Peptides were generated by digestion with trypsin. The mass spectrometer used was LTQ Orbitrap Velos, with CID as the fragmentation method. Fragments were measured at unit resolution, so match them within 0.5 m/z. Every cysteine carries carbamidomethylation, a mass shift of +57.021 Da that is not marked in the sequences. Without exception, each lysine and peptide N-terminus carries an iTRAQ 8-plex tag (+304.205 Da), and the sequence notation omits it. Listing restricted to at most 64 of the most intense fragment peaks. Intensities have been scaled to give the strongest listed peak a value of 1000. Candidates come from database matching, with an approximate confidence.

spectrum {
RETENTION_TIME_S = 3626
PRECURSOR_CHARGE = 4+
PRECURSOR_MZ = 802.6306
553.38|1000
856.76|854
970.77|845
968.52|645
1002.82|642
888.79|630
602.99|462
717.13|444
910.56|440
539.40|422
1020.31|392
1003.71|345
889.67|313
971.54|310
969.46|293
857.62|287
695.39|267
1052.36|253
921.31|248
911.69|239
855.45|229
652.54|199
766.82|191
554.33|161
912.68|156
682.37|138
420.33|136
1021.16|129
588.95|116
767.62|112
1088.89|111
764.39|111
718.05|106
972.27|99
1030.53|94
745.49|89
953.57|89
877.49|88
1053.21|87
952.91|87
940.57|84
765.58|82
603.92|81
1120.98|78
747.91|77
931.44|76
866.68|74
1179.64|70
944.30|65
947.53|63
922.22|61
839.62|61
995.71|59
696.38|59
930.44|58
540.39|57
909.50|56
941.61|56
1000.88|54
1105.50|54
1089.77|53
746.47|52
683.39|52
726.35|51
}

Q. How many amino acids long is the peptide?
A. Residue count: 24.

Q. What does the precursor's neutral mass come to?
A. Using (m/z − 1.00728) × 4, the mass is 3206.493 Da.

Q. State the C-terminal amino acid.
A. Arginine (R)

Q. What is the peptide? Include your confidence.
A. DCDCLHVVEPM(ox)PVRGPDVEAYCLR
Probability correct: 99%
Other candidates: n/a

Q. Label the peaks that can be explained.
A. 420.33 (b1); 553.38 (b6²⁺); 602.99 (b7²⁺); 652.54 (b8²⁺); 682.37 (y5); 683.39 (y5 isotope); 695.39 (b3); 696.38 (b3 isotope); 717.13 (b9²⁺); 766.82 (y13²⁺ or b17³⁺); 855.45 (b4); 888.79 (y15²⁺); 910.56 (y7); 911.69 (y7 isotope); 930.44 (y23³⁺); 952.91 (y16²⁺); 968.52 (b5); 969.46 (b5 isotope); 1002.82 (y17²⁺); 1052.36 (y18²⁺); 1120.98 (y19²⁺); 1179.64 (y10)

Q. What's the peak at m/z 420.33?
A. The ion observed at m/z 420.33 is b1. It represents the first residue (D), charge 1+.

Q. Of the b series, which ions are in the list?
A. b1, b3, b4, b5, b6, b7, b8 and b9.

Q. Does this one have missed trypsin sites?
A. Uncut after R14; total 1.